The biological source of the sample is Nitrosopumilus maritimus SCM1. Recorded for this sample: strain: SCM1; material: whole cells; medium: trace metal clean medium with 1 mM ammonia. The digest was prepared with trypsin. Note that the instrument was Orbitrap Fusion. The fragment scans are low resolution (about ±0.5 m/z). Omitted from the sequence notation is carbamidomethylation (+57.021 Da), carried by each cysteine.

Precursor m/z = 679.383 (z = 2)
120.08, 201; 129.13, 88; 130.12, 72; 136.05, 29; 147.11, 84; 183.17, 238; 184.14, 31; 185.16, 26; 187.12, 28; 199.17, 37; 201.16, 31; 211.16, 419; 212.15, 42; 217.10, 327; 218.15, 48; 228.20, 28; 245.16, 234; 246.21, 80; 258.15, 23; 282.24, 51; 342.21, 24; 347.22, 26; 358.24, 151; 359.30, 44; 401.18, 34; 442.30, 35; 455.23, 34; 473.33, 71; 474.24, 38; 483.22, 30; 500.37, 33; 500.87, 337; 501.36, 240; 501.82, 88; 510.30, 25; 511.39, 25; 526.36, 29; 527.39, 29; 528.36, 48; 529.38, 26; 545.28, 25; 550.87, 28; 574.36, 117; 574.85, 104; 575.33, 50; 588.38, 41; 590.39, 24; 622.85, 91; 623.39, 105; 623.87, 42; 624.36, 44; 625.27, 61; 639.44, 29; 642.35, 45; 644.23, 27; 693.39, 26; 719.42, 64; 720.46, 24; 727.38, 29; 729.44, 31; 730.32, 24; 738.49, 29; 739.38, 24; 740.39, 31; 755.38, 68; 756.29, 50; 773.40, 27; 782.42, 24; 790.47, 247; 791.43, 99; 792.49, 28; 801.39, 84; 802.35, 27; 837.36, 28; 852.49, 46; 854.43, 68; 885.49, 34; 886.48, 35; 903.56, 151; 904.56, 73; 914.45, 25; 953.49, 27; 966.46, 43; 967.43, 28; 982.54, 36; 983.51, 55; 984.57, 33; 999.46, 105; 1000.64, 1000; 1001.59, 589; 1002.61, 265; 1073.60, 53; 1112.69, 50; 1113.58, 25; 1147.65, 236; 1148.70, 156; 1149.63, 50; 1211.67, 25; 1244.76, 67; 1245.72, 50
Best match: IPFPLAMDNLVK (confident)
Calculated mass: 1356.7475 Da; Bonds covered: 11 of 11; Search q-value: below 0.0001; Protein: Alkyl hydroperoxide reductase/ Thiol specific antioxidant/ Mal allergen (Nmar_1252, A9A1G9); Neutral mass: 1356.751 Da; Order not shown by the fragments: none
Identified fragments: 1000.64 = y9; 1001.59 = y9 isotope; 211.16 = b2; 500.87 = y9++; 790.47 = y7; 183.17 = a2; 1147.65 = y10; 120.08 = imm. F; 1148.70 = y10 isotope; 358.24 = b3; 903.56 = y8; 574.36 = y10++; 999.46 = b9; 791.43 = y7 isotope; 622.85 = y11++; 129.13 = y1-H2O; 147.11 = y1; 246.21 = y2; 904.56 = y8 isotope; 473.33 = y4; 1244.76 = y11; 719.42 = y6; 983.51 = y9-NH3; 1245.72 = y11 isotope; 1112.69 = b10; 359.30 = y3; 588.38 = y5; 886.48 = y8-NH3; 984.57 = y9-NH3 isotope; 639.44 = b6; 228.20 = y2-H2O; 773.40 = y7-NH3; 1113.58 = b10 isotope; 1211.67 = b11; 720.46 = y6 isotope